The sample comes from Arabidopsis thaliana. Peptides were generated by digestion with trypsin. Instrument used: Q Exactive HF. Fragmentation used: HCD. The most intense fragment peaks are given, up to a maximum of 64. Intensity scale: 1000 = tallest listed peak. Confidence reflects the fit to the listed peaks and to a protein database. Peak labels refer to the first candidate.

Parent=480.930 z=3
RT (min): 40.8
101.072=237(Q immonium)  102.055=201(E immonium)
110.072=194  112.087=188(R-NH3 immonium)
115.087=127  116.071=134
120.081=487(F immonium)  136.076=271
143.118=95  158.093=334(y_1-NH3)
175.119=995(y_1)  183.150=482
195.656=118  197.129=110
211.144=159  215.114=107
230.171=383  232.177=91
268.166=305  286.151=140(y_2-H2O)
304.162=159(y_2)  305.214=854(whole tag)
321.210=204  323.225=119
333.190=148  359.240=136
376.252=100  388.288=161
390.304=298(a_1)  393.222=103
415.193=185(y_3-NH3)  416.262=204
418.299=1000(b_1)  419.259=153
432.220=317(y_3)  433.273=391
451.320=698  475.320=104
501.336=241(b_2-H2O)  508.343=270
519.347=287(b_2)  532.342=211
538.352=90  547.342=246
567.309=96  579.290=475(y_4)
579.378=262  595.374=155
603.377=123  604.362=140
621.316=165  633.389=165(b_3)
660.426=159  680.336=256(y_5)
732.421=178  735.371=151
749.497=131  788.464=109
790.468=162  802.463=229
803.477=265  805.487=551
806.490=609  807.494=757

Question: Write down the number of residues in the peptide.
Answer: Peptide length = 9 residues.

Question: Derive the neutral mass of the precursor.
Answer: The value is 1439.768 Da, the product of (m/z − 1.00728) and 3.

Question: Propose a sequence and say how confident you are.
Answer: [+304.2071]-LTNQTFQER, very high

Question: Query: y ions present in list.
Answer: y1, y2, y3, y4 and y5.

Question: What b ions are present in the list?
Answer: b1, b2 and b3.

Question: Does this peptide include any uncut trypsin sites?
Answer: It has none.